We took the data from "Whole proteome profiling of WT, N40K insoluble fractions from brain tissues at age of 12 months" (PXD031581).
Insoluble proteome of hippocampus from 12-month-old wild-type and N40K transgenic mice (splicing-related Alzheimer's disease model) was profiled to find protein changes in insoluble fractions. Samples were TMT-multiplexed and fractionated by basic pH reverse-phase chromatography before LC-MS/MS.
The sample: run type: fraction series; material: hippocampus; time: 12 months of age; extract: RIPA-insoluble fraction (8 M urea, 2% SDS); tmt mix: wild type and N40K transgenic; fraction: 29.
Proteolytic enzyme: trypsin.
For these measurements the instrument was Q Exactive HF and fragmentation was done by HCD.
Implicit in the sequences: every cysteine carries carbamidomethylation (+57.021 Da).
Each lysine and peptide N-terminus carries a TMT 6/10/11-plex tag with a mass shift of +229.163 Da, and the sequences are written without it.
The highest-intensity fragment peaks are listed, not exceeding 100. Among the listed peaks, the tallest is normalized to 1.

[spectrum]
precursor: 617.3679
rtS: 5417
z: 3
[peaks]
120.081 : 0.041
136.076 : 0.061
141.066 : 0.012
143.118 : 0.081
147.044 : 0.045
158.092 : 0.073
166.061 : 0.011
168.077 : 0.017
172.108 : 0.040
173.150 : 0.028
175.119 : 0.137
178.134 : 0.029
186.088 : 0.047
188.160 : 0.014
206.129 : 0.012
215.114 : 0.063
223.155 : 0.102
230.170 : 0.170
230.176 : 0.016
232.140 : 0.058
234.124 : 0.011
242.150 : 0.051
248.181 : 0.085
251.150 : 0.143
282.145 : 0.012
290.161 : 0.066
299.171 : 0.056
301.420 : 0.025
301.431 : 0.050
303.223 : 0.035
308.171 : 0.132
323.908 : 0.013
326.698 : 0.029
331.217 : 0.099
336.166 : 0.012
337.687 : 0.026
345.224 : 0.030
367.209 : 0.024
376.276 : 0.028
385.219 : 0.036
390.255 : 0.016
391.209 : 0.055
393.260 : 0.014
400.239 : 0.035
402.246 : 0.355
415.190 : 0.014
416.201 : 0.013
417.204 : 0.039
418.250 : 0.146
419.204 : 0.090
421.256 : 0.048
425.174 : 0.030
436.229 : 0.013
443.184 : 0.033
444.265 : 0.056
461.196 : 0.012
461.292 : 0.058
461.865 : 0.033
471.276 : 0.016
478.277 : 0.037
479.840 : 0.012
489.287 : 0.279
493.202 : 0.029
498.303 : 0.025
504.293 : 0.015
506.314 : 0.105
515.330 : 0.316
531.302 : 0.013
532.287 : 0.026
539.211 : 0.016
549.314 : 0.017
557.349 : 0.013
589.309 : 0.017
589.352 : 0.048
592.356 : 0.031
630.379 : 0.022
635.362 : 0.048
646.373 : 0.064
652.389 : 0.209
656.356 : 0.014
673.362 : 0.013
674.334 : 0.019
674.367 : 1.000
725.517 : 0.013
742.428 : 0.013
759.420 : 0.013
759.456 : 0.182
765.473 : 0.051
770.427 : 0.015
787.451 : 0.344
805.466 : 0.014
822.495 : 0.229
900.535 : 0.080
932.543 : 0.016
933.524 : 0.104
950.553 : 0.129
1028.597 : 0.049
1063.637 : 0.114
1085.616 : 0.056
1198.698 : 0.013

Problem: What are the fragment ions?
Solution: 175.12 (y(1) +R), 232.14 (y(2) +G), 345.22 (y(3) +L), 402.25 (y(4) +G), 515.33 (y(5) +L), 652.39 (y(6) +H), 326.70 (y(6)++), 765.47 (y(7) +L), 822.50 (y(8) +G), 950.55 (y(9) +Q), 1063.64 (y(10) +L), 331.22 (b(1) +T), 418.25 (b(2) +S), 489.29 (b(3) +A), 674.37 (b(5) +QG), 787.45 (b(6) +I), 900.54 (b(7) +L), 1028.60 (b(8) +Q), 1085.62 (b(9) +G), 1198.70 (b(10) +L), 158.09 (y(1)-NH3), 215.11 (y(2)-NH3), 385.22 (y(4)-NH3), 498.30 (y(5)-NH3), 635.36 (y(6)-NH3), 805.47 (y(8)-NH3), 933.52 (y(9)-NH3), 400.24 (b(2)-H2O), 471.28 (b(3)-H2O), 656.36 (b(5)-H2O), 770.43 (b(6)-NH3), 303.22 (a(1)), 390.26 (a(2)), 461.29 (a(3)), 646.37 (a(5)), 759.46 (a(6)), 186.09 (QG internal), 223.16 (LH-CO internal), 242.15 (LQ internal), 251.15 (LH internal), 299.17 (QGI internal), 308.17 (GLH internal), 421.26 (GLHL internal), 436.23 (QGLH internal), 230.17 (cleaved tag)

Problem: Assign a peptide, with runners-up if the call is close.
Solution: TSAQGILQGLHLGLGR, very strong, 99%

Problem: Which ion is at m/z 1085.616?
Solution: Peak at m/z 1085.616, assigned b(9): the first 9 residues (TSAQGILQG), charge 1+.

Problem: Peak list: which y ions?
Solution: y1, y2, y3, y4, y5, y6, y7, y8, y9 and y10.

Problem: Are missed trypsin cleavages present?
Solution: None present.